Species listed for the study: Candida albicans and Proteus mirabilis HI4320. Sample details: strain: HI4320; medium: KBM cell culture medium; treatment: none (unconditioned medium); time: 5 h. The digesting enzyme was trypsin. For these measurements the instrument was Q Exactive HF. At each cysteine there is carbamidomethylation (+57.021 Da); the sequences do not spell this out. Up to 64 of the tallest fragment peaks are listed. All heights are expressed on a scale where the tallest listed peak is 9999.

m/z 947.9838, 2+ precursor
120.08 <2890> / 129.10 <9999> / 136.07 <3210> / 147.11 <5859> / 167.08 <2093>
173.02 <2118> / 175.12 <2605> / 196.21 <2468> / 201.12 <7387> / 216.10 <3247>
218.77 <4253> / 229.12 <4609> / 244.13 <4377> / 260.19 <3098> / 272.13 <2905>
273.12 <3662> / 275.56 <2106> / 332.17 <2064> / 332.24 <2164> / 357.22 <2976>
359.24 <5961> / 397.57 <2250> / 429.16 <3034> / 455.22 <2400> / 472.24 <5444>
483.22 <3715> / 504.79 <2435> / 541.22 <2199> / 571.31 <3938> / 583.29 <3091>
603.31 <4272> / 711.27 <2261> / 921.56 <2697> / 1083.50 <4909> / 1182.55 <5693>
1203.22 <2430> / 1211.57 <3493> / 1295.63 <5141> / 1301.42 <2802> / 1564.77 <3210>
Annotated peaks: 147.11: y1 | 260.19: y2 | 1211.57: y11 | 244.13: b2 | 357.22: b3 | 472.24: b4 | 571.31: b5 | 1564.77: b14 | 129.10: y1-18 | 455.22: b4-17 | 272.13: internal-AEA | 120.08: F immonium
Top candidate: KDIDVLFTDSTEAEAIK 0.99
Mods: none | Molecular formula: C83H135N19O31 | Calculated monoisotopic mass: 1893.9571 Da | Mass error: -2.2 ppm | Explained intensity: 35% | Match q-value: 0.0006 | From protein: UDP-glucose 6-dehydrogenase (ugd, B4F145) | Position in protein: 181-197 | Protein's organism: Proteus mirabilis | Measured neutral mass: 1893.953 Da | Residues the ladder does not order: K1-D2, F7-E14